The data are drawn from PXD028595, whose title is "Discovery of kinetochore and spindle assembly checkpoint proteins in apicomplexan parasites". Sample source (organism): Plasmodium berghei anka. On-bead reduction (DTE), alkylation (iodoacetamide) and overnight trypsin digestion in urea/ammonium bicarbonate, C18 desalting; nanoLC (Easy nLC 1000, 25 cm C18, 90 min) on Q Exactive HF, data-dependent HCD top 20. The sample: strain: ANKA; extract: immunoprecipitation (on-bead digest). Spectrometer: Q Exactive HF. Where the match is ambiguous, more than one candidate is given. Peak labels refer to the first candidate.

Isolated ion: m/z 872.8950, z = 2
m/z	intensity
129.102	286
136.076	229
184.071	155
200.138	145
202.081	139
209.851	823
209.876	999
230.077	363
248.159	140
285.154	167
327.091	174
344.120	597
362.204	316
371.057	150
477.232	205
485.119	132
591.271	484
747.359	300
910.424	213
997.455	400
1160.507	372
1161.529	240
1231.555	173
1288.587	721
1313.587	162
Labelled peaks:
248.159 → y2 +TK
362.204 → y3 +N
477.232 → y4 +N[Deamidated]
591.271 → y5 +N
747.359 → y7 +GV
910.424 → y8 +Y
997.455 → y9 +S
1160.507 → y10 +Y
1231.555 → y11 +A
1288.587 → y12 +G
230.077 → b2 +NN[Deamidated]
344.120 → b3 +N
129.102 → y1-H2O
327.091 → b3-NH3
202.081 → a2
285.154 → int(NLG)
136.076 → imm. Y
1161.529 → y10 iso1
Rank 1: NN[Deamidated]NLGAYSYGVNN[Deamidated]NTK (0.40); or N[Deamidated]NNLGAYSYGVNN[Deamidated]NTK (0.35); or NN[Deamidated]NLGAYSYGVNNN[Deamidated]TK (0.10); or N[Deamidated]NNLGAYSYGVNNN[Deamidated]TK (0.10)